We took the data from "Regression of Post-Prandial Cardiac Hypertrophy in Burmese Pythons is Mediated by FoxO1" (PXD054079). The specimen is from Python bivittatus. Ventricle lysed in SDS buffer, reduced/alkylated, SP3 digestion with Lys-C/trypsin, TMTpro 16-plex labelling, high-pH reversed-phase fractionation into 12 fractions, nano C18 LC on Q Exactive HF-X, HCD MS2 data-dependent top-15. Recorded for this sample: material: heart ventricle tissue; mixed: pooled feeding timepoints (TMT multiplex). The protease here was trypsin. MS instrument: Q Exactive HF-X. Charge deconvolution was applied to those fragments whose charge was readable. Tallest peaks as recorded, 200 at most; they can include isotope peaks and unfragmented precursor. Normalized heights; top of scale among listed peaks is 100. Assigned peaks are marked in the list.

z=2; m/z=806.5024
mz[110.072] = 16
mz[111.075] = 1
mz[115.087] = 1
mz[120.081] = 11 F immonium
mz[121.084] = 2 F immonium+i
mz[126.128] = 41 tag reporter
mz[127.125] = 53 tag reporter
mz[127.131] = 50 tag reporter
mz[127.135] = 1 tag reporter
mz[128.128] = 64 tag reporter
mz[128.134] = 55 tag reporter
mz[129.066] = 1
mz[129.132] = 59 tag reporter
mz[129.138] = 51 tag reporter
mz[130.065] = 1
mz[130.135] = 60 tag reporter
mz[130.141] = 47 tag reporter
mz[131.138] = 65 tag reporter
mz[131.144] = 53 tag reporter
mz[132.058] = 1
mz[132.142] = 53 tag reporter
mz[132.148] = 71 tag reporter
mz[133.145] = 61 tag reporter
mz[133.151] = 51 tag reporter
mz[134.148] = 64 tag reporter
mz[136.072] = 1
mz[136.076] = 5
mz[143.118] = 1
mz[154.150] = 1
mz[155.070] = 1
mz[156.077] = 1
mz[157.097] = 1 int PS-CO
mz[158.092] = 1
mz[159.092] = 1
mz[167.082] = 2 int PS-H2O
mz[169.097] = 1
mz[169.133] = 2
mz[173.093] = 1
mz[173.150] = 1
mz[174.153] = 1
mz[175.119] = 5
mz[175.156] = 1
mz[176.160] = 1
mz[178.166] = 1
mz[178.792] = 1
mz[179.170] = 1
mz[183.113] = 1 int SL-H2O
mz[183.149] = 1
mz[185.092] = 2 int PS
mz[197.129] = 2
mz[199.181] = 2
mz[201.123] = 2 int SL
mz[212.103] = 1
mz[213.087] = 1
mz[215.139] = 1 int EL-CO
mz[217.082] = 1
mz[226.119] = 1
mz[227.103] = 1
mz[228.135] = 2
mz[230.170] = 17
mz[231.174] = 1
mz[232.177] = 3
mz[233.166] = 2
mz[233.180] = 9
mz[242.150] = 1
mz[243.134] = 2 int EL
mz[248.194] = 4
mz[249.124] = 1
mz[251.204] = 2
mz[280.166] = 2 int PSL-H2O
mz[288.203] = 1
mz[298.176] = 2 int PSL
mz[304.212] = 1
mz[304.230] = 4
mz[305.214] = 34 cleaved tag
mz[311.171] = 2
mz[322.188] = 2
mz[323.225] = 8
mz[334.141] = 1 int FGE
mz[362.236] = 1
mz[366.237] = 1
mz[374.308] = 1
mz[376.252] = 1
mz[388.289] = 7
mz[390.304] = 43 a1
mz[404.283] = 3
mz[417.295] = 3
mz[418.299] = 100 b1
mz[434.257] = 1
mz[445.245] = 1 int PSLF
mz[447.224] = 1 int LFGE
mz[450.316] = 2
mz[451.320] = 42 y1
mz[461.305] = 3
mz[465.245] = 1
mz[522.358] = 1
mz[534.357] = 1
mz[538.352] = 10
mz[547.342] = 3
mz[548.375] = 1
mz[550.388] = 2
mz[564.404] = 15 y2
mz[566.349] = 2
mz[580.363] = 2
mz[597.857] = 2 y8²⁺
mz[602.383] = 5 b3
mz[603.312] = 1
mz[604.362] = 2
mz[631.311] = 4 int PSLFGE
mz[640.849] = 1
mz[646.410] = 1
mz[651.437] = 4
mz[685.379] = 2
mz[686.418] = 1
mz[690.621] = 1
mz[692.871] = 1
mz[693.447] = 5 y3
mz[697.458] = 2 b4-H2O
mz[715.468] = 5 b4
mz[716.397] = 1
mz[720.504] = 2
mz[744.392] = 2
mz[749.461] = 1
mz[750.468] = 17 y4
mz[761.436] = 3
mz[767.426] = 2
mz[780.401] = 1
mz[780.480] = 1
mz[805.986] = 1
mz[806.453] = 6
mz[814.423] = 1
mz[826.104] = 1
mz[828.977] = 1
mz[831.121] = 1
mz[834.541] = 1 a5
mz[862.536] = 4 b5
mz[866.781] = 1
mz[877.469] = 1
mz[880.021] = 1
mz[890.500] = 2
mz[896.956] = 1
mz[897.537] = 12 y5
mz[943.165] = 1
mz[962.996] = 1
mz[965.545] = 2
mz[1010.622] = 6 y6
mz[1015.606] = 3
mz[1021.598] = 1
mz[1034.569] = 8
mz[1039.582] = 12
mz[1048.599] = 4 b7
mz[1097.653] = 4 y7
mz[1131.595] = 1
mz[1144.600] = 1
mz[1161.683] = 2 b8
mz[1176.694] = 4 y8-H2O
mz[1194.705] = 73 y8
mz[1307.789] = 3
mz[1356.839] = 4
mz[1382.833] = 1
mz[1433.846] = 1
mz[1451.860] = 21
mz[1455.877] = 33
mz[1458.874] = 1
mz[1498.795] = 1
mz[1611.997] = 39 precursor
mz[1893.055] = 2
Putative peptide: [TMTpro]-IPSLFGELK[TMTpro], probability 99%
PTMs: a TMTpro tag on the N-terminus and a TMTpro tag on K9
Elemental formula: C64[13C]14H128N12[15N]4O19
Theoretical neutral mass: 1610.9893 Da
Matched intensity: 82%
Bond coverage: 8 of 8
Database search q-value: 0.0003
Species: Python bivittatus
Residues whose order the peaks leave open: none